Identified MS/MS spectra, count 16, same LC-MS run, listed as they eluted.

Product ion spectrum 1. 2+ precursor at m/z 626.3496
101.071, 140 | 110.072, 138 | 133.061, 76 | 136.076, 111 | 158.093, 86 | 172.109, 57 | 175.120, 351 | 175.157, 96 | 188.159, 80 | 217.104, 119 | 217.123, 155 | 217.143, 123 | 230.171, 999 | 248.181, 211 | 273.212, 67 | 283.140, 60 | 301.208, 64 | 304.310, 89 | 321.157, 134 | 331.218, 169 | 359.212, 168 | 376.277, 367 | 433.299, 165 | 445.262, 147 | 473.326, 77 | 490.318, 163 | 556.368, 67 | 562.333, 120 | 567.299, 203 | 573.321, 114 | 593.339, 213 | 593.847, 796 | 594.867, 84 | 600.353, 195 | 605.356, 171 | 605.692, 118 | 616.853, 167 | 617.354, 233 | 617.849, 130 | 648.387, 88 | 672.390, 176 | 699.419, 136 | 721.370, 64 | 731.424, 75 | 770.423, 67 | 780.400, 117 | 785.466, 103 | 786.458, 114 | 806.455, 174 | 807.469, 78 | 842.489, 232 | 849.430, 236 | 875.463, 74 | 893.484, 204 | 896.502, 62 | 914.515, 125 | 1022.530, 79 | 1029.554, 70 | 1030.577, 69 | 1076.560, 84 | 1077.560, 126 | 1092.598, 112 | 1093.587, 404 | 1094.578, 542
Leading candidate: (tmt)-EIQVSQYR, probability 99%
Fragment annotation:
175.12	y1
780.40	y6
893.48	y7
359.21	b1
600.35	b3
699.42	b4
786.46	b5
914.52	b6
1077.56	b7
158.09	y1-NH3
321.16	y2-NH3
875.46	y7-H2O
896.50	b6-H2O
331.22	a1
617.35	parent-H2O^2
101.07	imm Q
136.08	imm Y
230.17	cleaved tag

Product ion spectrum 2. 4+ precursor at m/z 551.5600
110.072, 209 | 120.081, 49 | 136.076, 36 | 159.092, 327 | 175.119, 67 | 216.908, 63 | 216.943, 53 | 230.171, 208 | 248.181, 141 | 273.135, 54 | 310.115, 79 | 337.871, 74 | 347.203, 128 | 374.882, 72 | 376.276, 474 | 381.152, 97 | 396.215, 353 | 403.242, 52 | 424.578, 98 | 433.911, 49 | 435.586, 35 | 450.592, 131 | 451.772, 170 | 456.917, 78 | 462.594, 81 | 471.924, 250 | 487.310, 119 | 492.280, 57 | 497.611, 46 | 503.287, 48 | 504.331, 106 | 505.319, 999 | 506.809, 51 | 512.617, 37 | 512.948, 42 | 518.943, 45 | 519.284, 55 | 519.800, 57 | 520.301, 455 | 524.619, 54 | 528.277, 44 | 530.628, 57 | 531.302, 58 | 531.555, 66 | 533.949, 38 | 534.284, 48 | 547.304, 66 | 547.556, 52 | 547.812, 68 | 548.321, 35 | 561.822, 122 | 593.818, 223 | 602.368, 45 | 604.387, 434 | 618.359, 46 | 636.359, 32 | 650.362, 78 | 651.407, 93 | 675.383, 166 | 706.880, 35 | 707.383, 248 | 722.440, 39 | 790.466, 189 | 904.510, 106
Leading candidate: (tmt)-K(tmt)EGEHM(ox)INWVEK(tmt), probability 99%
Fragment annotation:
376.28	y1
505.32	y2
604.39	y3
790.47	y4
904.51	y5
451.77	b4^2
520.30	b5^2
347.20	b5^3
593.82	b6^2
396.22	b6^3
650.36	b7^2
433.91	b7^3
707.38	b8^2
471.92	b8^3
533.95	b9^3
487.31	y2-H2O
547.30	parent-NH3^4
110.07	imm H
159.09	imm W
230.17	cleaved tag
534.28	b9^3 iso1
547.56	parent-NH3^4 iso1
547.81	parent-NH3^4 iso2

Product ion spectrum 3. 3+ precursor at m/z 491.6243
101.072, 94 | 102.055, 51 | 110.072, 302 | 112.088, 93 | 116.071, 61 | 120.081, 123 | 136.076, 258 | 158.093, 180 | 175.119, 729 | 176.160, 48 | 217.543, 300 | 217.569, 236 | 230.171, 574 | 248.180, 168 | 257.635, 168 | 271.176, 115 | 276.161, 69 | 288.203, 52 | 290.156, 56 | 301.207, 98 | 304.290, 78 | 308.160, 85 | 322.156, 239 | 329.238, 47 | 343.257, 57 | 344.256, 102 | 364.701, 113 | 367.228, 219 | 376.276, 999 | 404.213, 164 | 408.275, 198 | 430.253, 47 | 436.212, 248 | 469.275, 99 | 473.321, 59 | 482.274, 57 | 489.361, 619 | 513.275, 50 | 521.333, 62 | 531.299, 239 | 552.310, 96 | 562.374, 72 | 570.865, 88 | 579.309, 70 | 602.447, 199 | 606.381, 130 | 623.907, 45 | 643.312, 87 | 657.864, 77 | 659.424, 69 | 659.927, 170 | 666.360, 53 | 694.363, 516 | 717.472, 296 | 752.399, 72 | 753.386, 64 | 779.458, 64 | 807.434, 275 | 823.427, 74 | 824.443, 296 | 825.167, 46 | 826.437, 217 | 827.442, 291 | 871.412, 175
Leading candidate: (tmt)-HM(ox)EIDIIK(tmt), probability 99%
Fragment annotation:
376.28	y1
489.36	y2
602.45	y3
717.47	y4
367.23	b1
257.64	b2^2
643.31	b3
322.16	b3^2
871.41	b5
436.21	b5^2
579.31	b3-CH4SO
102.06	imm E
110.07	imm H
230.17	cleaved tag

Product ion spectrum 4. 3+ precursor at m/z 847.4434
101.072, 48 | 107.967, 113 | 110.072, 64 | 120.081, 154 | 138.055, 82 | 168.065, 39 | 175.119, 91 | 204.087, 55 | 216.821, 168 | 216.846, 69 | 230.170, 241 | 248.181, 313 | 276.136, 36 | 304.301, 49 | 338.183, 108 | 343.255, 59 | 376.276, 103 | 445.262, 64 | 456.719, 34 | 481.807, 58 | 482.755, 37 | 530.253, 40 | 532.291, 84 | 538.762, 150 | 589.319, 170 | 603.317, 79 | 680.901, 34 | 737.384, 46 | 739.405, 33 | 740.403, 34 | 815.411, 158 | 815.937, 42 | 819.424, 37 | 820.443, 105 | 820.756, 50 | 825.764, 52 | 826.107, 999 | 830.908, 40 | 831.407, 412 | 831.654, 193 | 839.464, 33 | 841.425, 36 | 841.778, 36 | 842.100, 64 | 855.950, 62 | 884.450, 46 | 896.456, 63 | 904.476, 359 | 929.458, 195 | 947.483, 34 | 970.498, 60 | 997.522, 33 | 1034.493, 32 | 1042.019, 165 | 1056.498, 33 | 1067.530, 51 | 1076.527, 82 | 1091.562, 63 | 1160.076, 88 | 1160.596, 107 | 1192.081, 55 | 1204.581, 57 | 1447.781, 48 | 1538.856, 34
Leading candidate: (tmt)-LSSGM(ox)SRPPANAEIFSC(cam)NK(tmt), probability 90%
Fragment annotation:
376.28	y1
737.38	y4
884.45	y5
997.52	y6
343.26	b1
482.76	b7^2
947.48	b7-NH3
826.11	parent-CH4SO^3
841.43	parent-H2O^3
120.08	imm F
230.17	cleaved tag

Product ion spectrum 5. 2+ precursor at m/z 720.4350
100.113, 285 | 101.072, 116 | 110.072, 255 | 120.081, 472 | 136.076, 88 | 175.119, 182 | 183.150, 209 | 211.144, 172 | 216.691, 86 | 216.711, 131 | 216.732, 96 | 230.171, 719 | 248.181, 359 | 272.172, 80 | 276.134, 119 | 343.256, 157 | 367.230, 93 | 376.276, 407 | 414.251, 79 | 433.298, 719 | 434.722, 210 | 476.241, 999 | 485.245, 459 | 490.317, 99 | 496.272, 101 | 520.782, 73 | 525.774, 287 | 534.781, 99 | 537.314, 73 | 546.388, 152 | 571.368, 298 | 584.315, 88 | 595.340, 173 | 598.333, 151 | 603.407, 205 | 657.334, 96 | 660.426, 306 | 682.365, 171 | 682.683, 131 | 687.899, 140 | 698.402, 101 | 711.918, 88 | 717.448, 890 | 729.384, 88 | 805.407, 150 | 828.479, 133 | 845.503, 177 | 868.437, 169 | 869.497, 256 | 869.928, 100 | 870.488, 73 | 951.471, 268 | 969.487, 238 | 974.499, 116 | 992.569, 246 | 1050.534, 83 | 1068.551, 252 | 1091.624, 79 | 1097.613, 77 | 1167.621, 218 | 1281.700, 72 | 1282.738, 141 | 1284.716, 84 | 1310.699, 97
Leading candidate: (tmt)-LLDHLENK(tmt), probability 90%
Fragment annotation:
376.28	y1
490.32	y2
869.50	y5
1097.61	y7
343.26	b1
571.37	b3
711.92	parent-NH3^2
110.07	imm H
230.17	cleaved tag
Likely co-fragmented peptide: (tmt)-HEVSGETVVFQGGGLGK(tmt) (3+, m/z 720.40): y2 433.30, b2 496.27, b3 595.34, y5 660.43, y6 717.45, y7 845.50, b6 868.44, b7 969.49, y8 992.57, b8 1068.55, b9 1167.62

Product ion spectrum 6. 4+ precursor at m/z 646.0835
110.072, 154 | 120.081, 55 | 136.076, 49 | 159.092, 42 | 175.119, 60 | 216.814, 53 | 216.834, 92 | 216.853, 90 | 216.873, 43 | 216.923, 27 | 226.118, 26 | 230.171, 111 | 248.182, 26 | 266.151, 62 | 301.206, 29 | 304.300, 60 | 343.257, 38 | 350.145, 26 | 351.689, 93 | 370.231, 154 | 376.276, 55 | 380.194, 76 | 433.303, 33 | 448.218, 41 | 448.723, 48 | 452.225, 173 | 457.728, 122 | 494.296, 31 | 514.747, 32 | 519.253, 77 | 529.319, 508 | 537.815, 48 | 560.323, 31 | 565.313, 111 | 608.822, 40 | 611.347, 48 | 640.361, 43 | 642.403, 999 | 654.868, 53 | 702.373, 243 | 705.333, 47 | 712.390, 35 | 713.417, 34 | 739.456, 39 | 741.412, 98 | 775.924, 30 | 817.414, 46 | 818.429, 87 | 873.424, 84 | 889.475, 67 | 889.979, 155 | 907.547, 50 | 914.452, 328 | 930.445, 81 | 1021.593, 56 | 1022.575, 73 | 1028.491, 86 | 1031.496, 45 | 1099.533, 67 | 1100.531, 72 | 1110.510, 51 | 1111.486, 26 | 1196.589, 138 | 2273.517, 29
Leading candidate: (tmt)-K(tmt)DDGISFSNQTGPAWAGSER, probability 90%
Fragment annotation:
175.12	y1
448.22	y4
519.25	y5
705.33	y6
873.42	y8
930.45	y9
1031.50	y10
494.30	b5^2
537.82	b6^2
611.35	b7^2
654.87	b8^2
775.92	b10^2
120.08	imm F
159.09	imm W
230.17	cleaved tag
Likely co-fragmented peptide: (tmt)-IADLPPANPDHIGGYR (3+, m/z 645.68): y4 452.23, b3 529.32, y5 565.31, b4 642.40, y6 702.37, b5 739.46, b7 907.55, y8 914.45, b8 1021.59, y9 1028.49, y10 1099.53, y11 1196.59

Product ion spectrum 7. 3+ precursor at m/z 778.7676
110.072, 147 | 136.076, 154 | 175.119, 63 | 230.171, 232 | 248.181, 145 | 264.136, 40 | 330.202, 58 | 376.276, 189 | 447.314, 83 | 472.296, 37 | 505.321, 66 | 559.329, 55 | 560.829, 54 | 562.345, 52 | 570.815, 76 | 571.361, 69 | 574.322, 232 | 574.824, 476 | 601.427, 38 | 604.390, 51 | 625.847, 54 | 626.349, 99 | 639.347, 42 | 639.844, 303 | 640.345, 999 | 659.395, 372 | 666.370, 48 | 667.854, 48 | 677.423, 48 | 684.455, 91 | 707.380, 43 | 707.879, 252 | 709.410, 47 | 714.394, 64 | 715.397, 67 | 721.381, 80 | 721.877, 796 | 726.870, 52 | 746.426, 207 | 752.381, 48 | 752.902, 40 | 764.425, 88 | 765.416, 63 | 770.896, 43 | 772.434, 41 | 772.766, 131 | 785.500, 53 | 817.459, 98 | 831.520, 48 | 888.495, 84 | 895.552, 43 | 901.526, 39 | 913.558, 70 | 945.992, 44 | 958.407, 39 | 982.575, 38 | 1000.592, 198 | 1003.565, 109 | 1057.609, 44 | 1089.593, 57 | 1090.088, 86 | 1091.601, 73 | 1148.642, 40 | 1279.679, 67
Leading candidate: (tmt)-TLDLTGAVGHHGDNLVEK(tmt), probability 99%
Fragment annotation:
376.28	y1
505.32	y2
604.39	y3
831.52	y5
1003.57	y7
570.82	y8^2
639.35	y9^2
667.85	y10^2
752.90	y12^2
888.50	y15^2
945.99	y16^2
559.33	b3
901.53	b7
1000.59	b8
1057.61	b9
666.37	b11^2
752.38	b13^2
982.58	b8-H2O
772.77	parent-H2O^3
110.07	imm H
230.17	cleaved tag
Likely co-fragmented peptide: (tmt)-EIVLTQSPTTM(ox)AASPGEK(tmt) (3+, m/z 778.76): b2 472.30, y3 562.35, y4 659.40, b4 684.46, y5 746.43, b5 785.50, y6 817.46, b6 913.56

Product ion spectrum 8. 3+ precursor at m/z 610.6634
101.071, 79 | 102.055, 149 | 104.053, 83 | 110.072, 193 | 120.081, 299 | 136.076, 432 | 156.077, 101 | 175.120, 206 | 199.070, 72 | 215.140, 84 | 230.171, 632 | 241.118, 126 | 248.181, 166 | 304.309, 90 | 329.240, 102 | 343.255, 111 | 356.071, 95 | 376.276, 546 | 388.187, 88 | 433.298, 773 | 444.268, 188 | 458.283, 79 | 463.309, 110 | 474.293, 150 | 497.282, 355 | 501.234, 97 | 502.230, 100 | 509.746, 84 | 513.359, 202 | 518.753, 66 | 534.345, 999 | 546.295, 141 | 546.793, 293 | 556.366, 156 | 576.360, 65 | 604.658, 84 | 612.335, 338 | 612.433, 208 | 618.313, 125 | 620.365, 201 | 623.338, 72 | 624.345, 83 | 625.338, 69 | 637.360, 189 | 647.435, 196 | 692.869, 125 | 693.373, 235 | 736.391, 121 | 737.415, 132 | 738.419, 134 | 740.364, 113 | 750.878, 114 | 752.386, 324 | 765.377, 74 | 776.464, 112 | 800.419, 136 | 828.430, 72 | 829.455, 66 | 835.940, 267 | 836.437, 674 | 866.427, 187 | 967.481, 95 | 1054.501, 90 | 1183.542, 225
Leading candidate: (tmt)-LMYDNTSEITGK(tmt), probability 99%
Fragment annotation:
376.28	y1
433.30	y2
534.35	y3
647.44	y4
776.46	y5
343.26	b1
474.29	b2
637.36	b3
752.39	b4
866.43	b5
967.48	b6
1054.50	b7
1183.54	b8
604.66	parent-H2O^3
102.06	imm E
104.05	imm M
136.08	imm Y
230.17	cleaved tag

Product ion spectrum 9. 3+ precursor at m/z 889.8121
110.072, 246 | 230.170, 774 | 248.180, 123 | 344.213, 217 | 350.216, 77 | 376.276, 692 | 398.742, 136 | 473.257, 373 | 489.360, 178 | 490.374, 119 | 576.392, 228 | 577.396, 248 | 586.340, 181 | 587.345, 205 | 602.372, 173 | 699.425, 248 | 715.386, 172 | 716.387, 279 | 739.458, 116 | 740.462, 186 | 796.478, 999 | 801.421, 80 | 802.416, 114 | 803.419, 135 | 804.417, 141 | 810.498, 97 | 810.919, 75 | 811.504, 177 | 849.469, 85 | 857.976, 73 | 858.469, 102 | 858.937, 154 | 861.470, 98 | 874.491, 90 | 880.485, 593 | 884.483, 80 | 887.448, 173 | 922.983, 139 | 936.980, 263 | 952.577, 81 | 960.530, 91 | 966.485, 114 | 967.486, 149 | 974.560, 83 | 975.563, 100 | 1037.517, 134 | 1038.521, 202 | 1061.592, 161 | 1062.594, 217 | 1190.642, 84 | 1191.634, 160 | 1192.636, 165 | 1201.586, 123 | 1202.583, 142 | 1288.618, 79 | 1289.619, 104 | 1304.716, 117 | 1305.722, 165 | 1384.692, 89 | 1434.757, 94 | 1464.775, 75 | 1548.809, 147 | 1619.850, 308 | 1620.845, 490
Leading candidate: (tmt)-FIQENVFTAANHNGVPPPEK(tmt), probability 90%
Fragment annotation:
376.28	y1
602.37	y3
699.43	y4
350.22	y4^2
796.48	y5
398.74	y5^2
952.58	y7
861.47	b5
960.53	b6
1464.78	b11
801.42	b12^2
1190.64	b8-H2O
1191.63	b8-NH3
110.07	imm H
230.17	cleaved tag
1192.64	b8-NH3 iso1

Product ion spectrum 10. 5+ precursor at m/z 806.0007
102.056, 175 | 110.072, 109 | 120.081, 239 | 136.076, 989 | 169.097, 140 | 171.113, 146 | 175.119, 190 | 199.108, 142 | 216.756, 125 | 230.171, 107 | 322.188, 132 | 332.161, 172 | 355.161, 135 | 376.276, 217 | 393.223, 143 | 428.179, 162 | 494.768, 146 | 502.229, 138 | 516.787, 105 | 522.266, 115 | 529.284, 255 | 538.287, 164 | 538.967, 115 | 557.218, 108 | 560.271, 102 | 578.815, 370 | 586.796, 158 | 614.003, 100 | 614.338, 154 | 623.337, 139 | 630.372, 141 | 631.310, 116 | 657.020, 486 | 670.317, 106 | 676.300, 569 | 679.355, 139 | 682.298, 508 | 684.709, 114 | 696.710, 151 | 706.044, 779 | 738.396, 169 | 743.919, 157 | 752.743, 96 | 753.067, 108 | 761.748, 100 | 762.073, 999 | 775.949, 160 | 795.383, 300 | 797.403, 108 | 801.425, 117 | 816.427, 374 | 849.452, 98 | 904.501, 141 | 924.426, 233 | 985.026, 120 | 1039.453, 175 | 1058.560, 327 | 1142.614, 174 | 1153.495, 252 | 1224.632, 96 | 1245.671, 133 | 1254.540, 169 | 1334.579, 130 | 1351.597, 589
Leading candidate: (tmt)-K(tmt)LC(cam)M(ox)AALSHQPQEFPAYVEPTNDEIC(cam)EAFR, probability 99%
Fragment annotation:
175.12	y1
322.19	y2
393.22	y3
522.27	y4
682.30	y5
795.38	y6
924.43	y7
1039.45	y8
1153.50	y9
1254.54	y10
1351.60	y11
676.30	y11^2
743.92	b9^2
538.97	b10^3
614.00	b12^3
985.03	b13^2
657.02	b13^3
1058.56	b14^2
706.04	b14^3
738.40	b15^3
1142.61	b16^2
762.07	b16^3
816.43	b17^3
849.45	b18^3
1334.58	y11-NH3
169.10	PA internal
171.11	PT-CO internal
199.11	PT internal
332.16	PAY internal
355.16	PQE internal
428.18	PTND internal
502.23	PQEF internal
557.22	PTNDE internal
560.27	PAYVE internal
670.32	PQEFPA internal
102.06	imm E
110.07	imm H
120.08	imm F
136.08	imm Y
230.17	cleaved tag
614.34	b12^3 iso1

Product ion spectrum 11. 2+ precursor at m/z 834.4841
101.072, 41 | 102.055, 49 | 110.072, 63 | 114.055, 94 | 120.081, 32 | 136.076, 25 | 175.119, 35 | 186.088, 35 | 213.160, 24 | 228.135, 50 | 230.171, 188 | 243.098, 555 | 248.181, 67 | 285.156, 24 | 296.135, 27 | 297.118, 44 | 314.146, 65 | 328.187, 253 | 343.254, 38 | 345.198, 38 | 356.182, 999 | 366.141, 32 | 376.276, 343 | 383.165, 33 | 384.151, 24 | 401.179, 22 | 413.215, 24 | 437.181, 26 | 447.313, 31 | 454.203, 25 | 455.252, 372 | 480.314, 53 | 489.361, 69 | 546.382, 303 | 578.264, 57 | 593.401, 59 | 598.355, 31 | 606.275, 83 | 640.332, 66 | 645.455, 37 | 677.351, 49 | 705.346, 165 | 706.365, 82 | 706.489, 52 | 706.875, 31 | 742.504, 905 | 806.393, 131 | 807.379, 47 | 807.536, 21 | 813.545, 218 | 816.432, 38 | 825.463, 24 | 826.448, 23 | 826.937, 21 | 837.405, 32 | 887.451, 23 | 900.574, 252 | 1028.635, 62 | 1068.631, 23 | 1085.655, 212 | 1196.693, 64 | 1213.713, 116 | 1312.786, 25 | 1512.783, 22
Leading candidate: (ac)-AELVQGQSAPVGLK(tmt), probability 99%
Fragment annotation:
376.28	y1
489.36	y2
546.38	y3
645.46	y4
742.50	y5
813.55	y6
900.57	y7
1028.64	y8
1085.66	y9
1213.71	y10
1312.79	y11
114.06	b1
243.10	b2
356.18	b3
455.25	b4
640.33	b6
1068.63	y9-NH3
1196.69	y10-NH3
598.36	y10-H2O^2
837.41	b8-H2O
328.19	a3
186.09	QG internal
213.16	LV internal
228.14	VQ internal
285.16	VQG internal
314.15	QGQ internal
401.18	QGQS internal
413.22	VQGQ internal
101.07	imm Q
102.06	imm E
230.17	cleaved tag

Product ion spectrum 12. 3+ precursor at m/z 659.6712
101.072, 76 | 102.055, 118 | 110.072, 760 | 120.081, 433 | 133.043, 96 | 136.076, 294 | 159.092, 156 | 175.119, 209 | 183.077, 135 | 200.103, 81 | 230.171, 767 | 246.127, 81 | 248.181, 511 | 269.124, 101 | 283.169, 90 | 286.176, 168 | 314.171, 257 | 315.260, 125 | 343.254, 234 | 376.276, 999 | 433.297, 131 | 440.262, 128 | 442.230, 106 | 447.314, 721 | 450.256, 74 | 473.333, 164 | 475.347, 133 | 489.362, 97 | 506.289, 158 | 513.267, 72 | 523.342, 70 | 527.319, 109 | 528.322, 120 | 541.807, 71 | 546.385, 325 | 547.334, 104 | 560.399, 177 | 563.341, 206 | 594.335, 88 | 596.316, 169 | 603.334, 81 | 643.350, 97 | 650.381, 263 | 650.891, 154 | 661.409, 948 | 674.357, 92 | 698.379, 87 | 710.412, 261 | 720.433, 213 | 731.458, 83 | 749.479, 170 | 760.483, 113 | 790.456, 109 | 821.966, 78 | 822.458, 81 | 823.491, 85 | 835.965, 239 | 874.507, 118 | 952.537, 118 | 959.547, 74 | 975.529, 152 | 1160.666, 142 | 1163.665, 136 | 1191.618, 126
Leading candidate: (ac)-SAIQASWPSGTEC(cam)IAK(tmt), probability 99%
Fragment annotation:
376.28	y1
447.31	y2
560.40	y3
720.43	y4
1191.62	y9
596.32	y9^2
314.17	b3
442.23	b4
513.27	b5
183.08	b2-H2O
102.06	a1
286.18	a3
101.07	imm Q
133.04	imm C(cam)
159.09	imm W
230.17	cleaved tag

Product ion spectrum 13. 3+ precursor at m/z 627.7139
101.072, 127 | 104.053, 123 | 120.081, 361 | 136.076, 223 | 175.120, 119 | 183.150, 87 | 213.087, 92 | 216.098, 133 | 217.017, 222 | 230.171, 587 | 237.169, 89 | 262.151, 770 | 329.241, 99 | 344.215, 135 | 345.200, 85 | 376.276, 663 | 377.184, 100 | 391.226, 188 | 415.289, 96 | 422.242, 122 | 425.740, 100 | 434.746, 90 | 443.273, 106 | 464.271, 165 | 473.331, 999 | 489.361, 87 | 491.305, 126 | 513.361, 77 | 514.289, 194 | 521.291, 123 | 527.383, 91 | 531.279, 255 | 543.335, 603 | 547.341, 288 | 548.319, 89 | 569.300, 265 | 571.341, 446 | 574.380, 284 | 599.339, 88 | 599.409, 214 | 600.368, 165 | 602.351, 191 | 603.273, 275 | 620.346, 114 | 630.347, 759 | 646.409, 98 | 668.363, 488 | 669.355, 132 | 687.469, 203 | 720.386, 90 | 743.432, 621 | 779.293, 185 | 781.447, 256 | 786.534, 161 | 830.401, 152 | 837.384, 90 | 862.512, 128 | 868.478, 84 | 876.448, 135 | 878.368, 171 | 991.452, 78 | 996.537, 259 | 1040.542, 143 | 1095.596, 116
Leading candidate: (tmt)-GSFFISQVVLTPK(tmt), probability 99%
Fragment annotation:
376.28	y1
473.33	y2
237.17	y2^2
574.38	y3
687.47	y4
786.53	y5
521.29	b3
668.36	b4
781.45	b5
868.48	b6
996.54	b7
101.07	imm Q
120.08	imm F
230.17	cleaved tag

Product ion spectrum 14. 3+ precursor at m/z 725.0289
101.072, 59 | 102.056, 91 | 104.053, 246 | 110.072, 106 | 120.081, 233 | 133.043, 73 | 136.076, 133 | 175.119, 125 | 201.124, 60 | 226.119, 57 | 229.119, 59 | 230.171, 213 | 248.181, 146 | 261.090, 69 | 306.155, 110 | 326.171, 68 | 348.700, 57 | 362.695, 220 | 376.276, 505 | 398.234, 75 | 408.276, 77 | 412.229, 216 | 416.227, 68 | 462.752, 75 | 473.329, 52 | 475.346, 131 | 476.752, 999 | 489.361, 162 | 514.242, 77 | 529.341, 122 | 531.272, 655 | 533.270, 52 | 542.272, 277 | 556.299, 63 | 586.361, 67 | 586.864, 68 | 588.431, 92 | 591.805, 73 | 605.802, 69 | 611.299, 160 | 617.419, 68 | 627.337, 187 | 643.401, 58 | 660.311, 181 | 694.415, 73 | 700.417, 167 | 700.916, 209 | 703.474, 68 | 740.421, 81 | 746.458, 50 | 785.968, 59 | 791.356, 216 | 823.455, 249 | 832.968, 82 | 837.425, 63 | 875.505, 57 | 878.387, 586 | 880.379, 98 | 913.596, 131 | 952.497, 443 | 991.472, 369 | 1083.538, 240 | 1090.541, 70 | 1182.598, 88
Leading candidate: (tmt)-HEDLVEMVLSMEPGAMR, probability 99%
Fragment annotation:
175.12	y1
531.27	y5
660.31	y6
791.36	y7
878.39	y8
991.47	y9
1090.54	y10
611.30	b3
362.70	b4^2
823.46	b5
412.23	b5^2
952.50	b6
476.75	b6^2
1083.54	b7
542.27	b7^2
1182.60	b8
591.81	b8^2
514.24	y5-NH3
533.27	b7-H2O^2
201.12	LS internal
226.12	PGA internal
229.12	DL internal
261.09	EM internal
102.06	imm E
104.05	imm M
110.07	imm H
230.17	cleaved tag

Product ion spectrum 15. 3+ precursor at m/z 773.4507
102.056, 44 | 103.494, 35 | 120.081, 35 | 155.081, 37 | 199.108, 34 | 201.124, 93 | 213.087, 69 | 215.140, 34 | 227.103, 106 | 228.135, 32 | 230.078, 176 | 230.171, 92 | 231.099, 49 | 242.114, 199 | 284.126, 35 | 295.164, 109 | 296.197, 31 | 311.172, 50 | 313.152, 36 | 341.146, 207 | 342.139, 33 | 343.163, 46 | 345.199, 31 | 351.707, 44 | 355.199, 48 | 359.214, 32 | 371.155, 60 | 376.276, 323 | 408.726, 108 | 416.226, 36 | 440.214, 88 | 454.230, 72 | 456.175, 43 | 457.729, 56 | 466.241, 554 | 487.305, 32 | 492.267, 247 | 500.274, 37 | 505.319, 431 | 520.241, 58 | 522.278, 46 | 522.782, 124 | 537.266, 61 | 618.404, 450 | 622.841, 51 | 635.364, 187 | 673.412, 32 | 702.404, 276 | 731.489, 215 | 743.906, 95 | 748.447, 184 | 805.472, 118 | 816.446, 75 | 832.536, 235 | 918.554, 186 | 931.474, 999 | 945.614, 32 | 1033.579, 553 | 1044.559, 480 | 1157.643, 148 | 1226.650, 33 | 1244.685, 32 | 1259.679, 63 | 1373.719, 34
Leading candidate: (tmt)-EYLIGLDPENLTLLEK(tmt), probability 99%
Fragment annotation:
376.28	y1
505.32	y2
618.40	y3
731.49	y4
832.54	y5
945.61	y6
359.21	b1
522.28	b2
635.36	b3
748.45	b4
805.47	b5
918.55	b6
1033.58	b7
1259.68	b9
1373.72	b10
487.31	y2-H2O
341.15	PEN internal
454.23	PENL internal
456.18	DPEN internal
102.06	imm E
230.17	cleaved tag

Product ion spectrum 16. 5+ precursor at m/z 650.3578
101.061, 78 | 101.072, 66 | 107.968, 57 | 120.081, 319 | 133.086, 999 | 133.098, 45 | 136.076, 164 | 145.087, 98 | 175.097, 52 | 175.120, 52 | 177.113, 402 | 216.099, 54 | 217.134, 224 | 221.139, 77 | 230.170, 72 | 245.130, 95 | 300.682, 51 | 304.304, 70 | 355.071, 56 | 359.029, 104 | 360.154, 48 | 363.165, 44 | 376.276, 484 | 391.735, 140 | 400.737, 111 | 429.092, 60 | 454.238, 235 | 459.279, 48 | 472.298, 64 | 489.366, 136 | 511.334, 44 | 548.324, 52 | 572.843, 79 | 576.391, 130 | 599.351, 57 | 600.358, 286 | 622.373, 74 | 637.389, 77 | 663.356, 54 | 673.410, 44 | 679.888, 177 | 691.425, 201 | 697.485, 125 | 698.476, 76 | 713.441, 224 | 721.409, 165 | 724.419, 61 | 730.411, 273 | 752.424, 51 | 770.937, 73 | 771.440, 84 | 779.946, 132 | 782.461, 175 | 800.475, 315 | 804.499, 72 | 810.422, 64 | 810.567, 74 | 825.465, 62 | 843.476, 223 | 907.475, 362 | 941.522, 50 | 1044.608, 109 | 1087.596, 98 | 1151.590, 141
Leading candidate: (tmt)-K(tmt)VNAEGSVDTVFSQVC(cam)TYLDSLK(tmt), probability 90%
Fragment annotation:
376.28	y1
489.37	y2
576.39	y3
691.43	y4
804.50	y5
572.84	b7^2
622.37	b8^2
679.89	b9^2
730.41	b10^2
779.95	b11^2
673.41	y4-H2O
721.41	b10-H2O^2
770.94	b11-H2O^2
771.44	b11-NH3^2
363.17	FSQ internal
101.07	imm Q
120.08	imm F
136.08	imm Y
230.17	cleaved tag
Likely co-fragmented peptide: (tmt)-LEQISPFPFDLIM(ox)R (3+, m/z 651.03): y1 175.12, b2 472.30, y4 548.32, b3 600.36, b4 713.44, b5 800.48, y6 810.42, y7 907.48, y9 1151.59

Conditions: Sample origin: Rattus norvegicus. Sample details: material: adenohypophysis; multiplexed conditions: negative control and GnRH (gonadorelin) treated. For digestion, trypsin was used. Run on Q Exactive HF, fragmented with HCD.